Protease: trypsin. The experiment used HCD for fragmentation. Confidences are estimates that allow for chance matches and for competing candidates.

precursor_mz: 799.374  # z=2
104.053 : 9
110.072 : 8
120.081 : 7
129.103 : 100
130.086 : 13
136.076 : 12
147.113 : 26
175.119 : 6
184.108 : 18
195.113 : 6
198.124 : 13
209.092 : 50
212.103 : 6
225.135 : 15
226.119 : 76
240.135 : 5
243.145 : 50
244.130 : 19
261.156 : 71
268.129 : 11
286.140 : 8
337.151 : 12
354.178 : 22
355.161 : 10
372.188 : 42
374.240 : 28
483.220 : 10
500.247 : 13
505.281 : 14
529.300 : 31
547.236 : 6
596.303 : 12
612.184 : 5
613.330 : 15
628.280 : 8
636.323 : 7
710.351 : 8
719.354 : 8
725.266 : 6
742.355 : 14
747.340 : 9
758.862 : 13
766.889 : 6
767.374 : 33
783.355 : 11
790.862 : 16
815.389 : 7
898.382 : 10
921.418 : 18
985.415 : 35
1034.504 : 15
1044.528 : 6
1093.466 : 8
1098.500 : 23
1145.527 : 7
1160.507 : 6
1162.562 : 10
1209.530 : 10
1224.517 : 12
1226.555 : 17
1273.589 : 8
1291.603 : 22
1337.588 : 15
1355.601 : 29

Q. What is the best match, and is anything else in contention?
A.
- NKEQLSDM(+15.99)MMINK | 90%
- NKEQLSDMM(+15.99)MINK | 5%
The fragments leave the site open.

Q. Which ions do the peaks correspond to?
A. immonium M = 104.053, y1-18 = 129.103, y1-17 = 130.086, y1 = 147.113, b2-18 = 225.135, b2-17 = 226.119, b2 = 243.145, y2-17 = 244.130, y2 = 261.156, b3-18 = 354.178, b3-17 = 355.161, b3 = 372.188, y3 = 374.240, b4-17 = 483.220, b4 = 500.247, y4 = 505.281, b9^2+ = 547.236, b5-17 = 596.303, b5 = 613.330, y5 = 636.323, y12-64^2+ = 710.351, y6-64 = 719.354, y12^2+ = 742.355, p-64^2+ = 767.374, y6 = 783.355, p-17^2+ = 790.862, b7 = 815.389, y7 = 898.382, y8-64 = 921.418, y8 = 985.415, y9-64 = 1034.504, b9 = 1093.466, y9 = 1098.500, b10-64 = 1160.507, y10-64 = 1162.562, y10-17 = 1209.530, b10 = 1224.517, y10 = 1226.555, b11-64 = 1273.589, y11-64 = 1291.603, b11 = 1337.588, y11 = 1355.601

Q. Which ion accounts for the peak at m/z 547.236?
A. Ion b9^2+ is the peak at m/z 547.236: the first 9 residues (NKEQLSDMM), charge 2+.

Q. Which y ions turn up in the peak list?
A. y1, y2, y3, y4, y5, y6, y7, y8, y9, y10, y11 and y12.